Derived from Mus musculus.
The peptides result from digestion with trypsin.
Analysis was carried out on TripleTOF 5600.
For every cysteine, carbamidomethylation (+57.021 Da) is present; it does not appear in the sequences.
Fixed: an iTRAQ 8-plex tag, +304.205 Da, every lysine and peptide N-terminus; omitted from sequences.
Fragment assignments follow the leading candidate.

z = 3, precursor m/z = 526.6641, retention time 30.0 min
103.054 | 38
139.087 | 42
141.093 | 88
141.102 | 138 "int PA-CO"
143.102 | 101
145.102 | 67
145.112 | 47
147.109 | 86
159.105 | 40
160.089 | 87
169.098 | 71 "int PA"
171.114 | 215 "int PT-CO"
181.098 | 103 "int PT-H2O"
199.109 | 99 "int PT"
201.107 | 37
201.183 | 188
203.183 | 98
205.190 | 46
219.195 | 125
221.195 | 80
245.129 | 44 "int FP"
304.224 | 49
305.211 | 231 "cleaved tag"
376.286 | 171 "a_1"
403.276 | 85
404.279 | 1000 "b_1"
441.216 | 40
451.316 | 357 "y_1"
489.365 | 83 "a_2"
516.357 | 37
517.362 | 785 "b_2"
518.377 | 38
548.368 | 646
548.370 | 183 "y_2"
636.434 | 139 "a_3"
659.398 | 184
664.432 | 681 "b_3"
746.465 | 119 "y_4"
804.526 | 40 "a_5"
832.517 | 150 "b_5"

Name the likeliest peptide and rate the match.
VIFPAPTPK (confidence 99%)

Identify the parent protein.
NAD(P) transhydrogenase, mitochondrial (Nnt, Q61941), residues 434 to 442.